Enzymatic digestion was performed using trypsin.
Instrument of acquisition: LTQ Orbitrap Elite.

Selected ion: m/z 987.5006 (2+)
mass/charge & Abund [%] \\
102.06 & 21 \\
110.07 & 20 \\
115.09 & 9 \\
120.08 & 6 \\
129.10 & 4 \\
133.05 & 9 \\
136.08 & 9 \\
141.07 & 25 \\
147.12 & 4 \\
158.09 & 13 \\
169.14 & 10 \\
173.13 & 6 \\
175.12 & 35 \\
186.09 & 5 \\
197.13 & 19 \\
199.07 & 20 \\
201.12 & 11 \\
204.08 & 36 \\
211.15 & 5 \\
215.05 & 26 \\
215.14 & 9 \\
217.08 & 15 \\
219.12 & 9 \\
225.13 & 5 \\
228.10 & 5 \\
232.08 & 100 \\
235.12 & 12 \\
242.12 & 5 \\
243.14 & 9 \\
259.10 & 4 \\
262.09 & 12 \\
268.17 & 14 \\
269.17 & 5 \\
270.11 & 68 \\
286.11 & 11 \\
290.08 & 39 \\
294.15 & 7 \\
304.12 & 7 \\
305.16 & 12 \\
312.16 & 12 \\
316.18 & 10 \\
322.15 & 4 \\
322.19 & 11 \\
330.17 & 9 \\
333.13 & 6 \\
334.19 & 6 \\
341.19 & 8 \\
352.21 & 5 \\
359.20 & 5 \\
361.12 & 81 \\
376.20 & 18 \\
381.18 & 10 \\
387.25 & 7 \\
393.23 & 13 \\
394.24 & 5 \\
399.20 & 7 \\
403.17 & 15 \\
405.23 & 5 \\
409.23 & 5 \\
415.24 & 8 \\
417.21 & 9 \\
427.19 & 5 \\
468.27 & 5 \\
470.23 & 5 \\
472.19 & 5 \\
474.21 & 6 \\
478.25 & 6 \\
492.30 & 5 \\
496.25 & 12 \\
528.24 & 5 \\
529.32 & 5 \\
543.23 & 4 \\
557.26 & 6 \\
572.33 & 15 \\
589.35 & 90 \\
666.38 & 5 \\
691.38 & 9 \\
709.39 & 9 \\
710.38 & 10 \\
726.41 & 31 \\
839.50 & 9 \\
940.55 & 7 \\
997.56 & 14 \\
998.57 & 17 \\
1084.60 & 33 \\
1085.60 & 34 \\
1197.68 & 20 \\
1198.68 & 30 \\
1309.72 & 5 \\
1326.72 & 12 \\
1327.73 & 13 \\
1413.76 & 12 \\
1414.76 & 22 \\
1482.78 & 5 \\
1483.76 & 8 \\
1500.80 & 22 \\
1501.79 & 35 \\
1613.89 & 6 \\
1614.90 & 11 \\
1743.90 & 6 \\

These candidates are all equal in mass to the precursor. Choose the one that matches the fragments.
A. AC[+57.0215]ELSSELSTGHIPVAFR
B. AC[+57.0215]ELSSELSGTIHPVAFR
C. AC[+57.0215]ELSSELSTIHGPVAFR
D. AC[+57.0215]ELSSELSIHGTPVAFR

B
Totals of matched b and y ions: 16 for A, 18 for B, 15 for C and 15 for D.

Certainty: 0.99
Annotated peaks:
immonium E	102.06
immonium H	110.07
immonium F	120.08
immonium C(cam)	133.05
y1-NH3	158.09
PV-CO internal	169.14
y1	175.12
PV internal	197.13
SE-H2O internal	199.07
LS internal	201.12
a2	204.08
SE internal	217.08
b2	232.08
HP internal	235.12
C[+57.0215]E-CO internal	262.09
PVA internal	268.17
SSE-H2O internal	286.11
C[+57.0215]E internal	290.08
SSE internal	304.12
y2-NH3	305.16
y2	322.19
a3	333.13
b3	361.12
y3-NH3	376.20
y3	393.23
C[+57.0215]EL internal	403.17
PVAF internal	415.24
b4	474.21
y4	492.30
b5-H2O	543.23
y5-NH3	572.33
y5	589.35
y6-NH3	709.39
y6	726.41
y7	839.50
y8	940.55
y9	997.56
y9 iso1	998.57
y10	1084.60
y10 iso1	1085.60
y11	1197.68
y11 iso1	1198.68
y12-NH3	1309.72
y12	1326.72
y13	1413.76
y14-H2O	1482.78
y14-NH3	1483.76
y14	1500.80
y14 iso1	1501.79
y15	1613.89
y15 iso1	1614.90